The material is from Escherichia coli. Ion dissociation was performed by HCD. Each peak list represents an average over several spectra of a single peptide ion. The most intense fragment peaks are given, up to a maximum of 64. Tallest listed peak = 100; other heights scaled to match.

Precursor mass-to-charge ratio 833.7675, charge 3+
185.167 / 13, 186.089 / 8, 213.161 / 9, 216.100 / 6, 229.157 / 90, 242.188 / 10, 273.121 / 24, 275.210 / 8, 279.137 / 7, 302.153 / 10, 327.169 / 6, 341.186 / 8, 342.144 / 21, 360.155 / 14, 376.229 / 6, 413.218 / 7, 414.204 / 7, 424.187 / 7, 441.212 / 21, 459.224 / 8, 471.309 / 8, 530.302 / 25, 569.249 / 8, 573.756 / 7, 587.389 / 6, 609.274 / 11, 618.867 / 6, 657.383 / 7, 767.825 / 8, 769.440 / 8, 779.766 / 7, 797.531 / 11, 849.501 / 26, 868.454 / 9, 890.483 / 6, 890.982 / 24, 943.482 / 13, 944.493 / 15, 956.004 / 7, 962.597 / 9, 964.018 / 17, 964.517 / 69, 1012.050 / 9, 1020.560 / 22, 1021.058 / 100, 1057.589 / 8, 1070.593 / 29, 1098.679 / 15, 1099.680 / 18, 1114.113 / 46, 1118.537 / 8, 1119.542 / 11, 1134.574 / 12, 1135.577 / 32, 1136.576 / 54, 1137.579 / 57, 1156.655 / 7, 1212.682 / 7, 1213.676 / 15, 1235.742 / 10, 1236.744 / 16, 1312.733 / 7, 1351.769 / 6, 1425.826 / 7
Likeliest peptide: SGQSVIFN[+0.9840]ESVDHGPFPLAQLKK
Certainty: highly likely
Formula: C113H175N29O35 | Protein: Protein YdgA (ydgA, P77804) | Protein's organism: Escherichia coli | Order not shown by the fragments: S1-Q3, N8-D12, G14-F16, P17-L18, A19-L21
Fragment assignments: 275.210: y2, 587.389: y5, 797.531: y7, 1098.679: y10, 1235.742: y11, 890.982: y16²⁺, 964.517: y17²⁺, 1021.058: y18²⁺, 1070.593: y19²⁺, 1114.113: y20²⁺, 273.121: b3, 360.155: b4, 459.224: b5, 956.004: y17-NH3²⁺, 1012.050: y18-H2O²⁺, 342.144: b4-H2O, 441.212: b5-H2O, 302.153: internal-GPF, 1099.680: y10 iso1, 1236.744: y11 iso1